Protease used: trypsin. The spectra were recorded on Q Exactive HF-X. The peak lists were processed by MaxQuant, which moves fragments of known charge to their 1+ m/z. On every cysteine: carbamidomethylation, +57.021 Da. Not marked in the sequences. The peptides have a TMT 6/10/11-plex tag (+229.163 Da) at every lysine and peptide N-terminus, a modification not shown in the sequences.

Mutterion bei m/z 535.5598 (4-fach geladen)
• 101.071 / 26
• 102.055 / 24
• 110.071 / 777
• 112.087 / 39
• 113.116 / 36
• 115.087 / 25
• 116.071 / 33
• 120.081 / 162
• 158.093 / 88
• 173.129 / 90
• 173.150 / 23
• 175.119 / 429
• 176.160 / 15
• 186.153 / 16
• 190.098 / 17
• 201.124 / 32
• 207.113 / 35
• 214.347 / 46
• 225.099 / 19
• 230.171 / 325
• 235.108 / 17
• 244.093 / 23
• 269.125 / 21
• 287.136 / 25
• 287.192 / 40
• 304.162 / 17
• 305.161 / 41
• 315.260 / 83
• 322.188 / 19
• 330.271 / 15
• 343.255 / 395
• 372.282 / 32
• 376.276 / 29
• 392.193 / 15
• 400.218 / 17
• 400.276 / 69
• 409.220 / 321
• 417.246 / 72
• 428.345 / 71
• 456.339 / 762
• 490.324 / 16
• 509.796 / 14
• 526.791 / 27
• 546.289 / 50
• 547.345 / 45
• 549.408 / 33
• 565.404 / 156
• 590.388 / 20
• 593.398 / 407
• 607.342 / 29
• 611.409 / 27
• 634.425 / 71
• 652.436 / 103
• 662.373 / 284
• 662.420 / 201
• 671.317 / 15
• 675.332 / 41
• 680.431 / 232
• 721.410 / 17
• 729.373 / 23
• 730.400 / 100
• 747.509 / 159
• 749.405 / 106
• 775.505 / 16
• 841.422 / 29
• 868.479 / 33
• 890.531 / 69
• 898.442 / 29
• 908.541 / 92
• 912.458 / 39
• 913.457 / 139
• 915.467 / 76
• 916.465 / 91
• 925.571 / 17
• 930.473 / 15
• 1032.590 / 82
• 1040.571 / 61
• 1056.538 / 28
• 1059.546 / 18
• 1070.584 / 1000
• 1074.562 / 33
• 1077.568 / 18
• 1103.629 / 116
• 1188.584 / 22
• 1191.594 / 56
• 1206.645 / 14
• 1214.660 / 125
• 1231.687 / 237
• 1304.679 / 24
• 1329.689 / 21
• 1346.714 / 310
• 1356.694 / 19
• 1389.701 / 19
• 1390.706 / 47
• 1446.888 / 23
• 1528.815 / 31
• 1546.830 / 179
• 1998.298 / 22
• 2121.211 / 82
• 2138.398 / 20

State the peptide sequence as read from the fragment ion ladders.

The neutral mass is 2138.210 Da for the 4+ precursor at m/z 535.5598.

Reading from the C-terminal end, the y series starts at water plus a proton (19.018):
y1 175.119: +156.101 = R
y2 304.162: +129.043 = E
y3 417.246: +113.084 = L/I
y4 546.289: +129.043 = E
y5 675.332: +129.043 = E
y6 1032.590: +357.258 = K(+229.16)
y7 1103.629: +71.039 = A
y8 1231.687: +128.058 = Q
y9 1346.714: +115.027 = D
y11 1546.830: +200.116 = perhaps L/I + S, or T + V (order unknown)
Interval from the last y ion to the full peptide (MH+): 592.39 = a gap, left open

b series read N-terminus first; origin at a proton (1.007):
b1 343.255: +342.248 = L/I with the terminal +229.16
b2 456.339: +113.084 = L/I
b3 593.398: +137.059 = H
b4 680.431: +87.033 = S
b6 908.541: +228.110 = perhaps D + L/I, or E + V, or M + P (order unknown)

Across the two ladders, b 680.431 to the complement of y 1346.714: 113.08 = L/I

The assignment is LLHSLDQAKEELER, and calculation gives its mass as 2138.210 Da. Caveat: nothing in these steps tells L from I.

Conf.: 99%
Ion assignments: [(101.07, "immonium Q"), (102.06, "immonium E"), (110.07, "immonium H"), (112.09, "immonium R-17"), (158.09, "y(1)-17"), (173.13, "int. SL-28"), (175.12, "y(1)"), (201.12, "int. SL"), (225.10, "int. HS"), (230.17, "tag ion"), (244.09, "int. DQ"), (287.14, "y(2)-17"), (304.16, "y(2)"), (315.26, "a(1)"), (343.26, "b(1)"), (400.22, "y(3)-17"), (417.25, "y(3)"), (428.35, "a(2)"), (456.34, "b(2)"), (509.80, "b(7)-18^2+"), (546.29, "y(4)"), (565.40, "a(3)"), (593.40, "b(3)"), (607.34, "y(8)-18^2+"), (652.44, "a(4)"), (662.42, "b(4)-18"), (675.33, "y(5)"), (680.43, "b(4)"), (730.40, "y(10)^2+"), (775.51, "b(5)-18"), (890.53, "b(6)-18"), (908.54, "b(6)"), (1032.59, "y(6)"), (1103.63, "y(7)"), (1214.66, "y(8)-17"), (1231.69, "y(8)"), (1329.69, "y(9)-17"), (1346.71, "y(9)"), (1446.89, "b(9)-18"), (1528.82, "y(11)-18"), (1546.83, "y(11)")]